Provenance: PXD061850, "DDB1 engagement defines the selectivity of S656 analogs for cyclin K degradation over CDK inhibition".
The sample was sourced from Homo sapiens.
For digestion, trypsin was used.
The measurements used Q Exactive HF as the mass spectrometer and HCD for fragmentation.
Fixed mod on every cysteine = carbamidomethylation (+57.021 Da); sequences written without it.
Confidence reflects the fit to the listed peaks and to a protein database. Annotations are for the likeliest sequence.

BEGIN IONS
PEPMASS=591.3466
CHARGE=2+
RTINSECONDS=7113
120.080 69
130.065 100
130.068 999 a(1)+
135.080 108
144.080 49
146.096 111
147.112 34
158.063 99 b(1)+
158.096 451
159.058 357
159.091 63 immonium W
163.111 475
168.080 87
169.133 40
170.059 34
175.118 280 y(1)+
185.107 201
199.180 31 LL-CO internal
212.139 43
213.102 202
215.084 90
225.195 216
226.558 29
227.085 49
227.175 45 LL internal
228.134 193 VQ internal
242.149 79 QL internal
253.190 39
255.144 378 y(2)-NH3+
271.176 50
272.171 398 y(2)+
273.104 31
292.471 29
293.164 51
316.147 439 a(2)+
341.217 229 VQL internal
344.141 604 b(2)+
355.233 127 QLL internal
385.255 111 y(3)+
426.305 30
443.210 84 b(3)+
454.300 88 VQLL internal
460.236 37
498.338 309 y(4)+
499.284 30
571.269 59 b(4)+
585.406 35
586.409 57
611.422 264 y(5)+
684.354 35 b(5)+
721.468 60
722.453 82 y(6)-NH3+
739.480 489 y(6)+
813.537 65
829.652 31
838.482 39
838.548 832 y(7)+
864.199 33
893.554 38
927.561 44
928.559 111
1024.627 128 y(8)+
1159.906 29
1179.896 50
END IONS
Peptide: [Delta:H(2)C(2)]-MWVQLLIPR, 85%
Calculated monoisotopic mass: 1180.6791 Da
Explained intensity: 64%
Cleavages seen: 8 of 8
Species: Homo sapiens
Measured neutral mass: 1180.679 Da
Residues the ladder does not order: none